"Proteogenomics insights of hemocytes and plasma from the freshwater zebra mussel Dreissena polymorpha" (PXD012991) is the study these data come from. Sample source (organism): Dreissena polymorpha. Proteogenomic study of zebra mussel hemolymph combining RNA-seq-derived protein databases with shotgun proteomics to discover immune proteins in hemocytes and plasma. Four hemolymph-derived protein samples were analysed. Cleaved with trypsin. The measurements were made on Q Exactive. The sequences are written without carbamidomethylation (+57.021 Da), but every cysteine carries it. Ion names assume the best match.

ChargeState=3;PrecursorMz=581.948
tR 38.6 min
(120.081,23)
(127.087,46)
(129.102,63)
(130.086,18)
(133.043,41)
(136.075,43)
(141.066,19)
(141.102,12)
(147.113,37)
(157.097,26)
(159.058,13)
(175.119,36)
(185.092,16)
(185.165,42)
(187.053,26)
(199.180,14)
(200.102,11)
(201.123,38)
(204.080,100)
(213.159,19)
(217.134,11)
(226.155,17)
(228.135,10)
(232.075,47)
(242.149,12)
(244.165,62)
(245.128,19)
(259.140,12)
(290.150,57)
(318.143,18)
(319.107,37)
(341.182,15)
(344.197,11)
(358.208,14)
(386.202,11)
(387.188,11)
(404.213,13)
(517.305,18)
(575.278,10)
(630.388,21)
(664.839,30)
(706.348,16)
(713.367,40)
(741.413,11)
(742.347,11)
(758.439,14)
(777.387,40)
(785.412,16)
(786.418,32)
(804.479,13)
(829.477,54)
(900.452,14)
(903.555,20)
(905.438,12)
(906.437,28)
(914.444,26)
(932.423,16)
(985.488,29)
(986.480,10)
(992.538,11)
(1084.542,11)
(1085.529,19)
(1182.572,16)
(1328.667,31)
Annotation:
y1	147.113
y2	244.165
y3	358.208
y6	706.348
y7	777.387
y8	914.444
y9	985.488
y10	1084.542
y12	1328.667
y12++	664.839
y13++	713.367
b2	232.075
b3	319.107
y1-H2O	129.102
y1-NH3	130.086
y2-H2O	226.155
y3-NH3	341.182
y5-NH3	575.278
a1	133.043
a2	204.080
internal SP-CO	157.097
internal SP	185.092
internal PF-CO	217.134
internal PF	245.128
internal PFV	344.197
immonium F	120.081
immonium Y	136.075
Matches:
- CASPPFVAHANYANPK (almost certain, 99%)
Bonds covered: 11 of 15 | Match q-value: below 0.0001 | Protein: Sushi, von Willebrand factor type A, EGF and pentraxin domain-containing protein 1 (DPMN_082738, A0A9D3Y9T2) | Residues: 2080-2095 | Protein's organism: Dreissena polymorpha | Precursor neutral mass: 1742.822 Da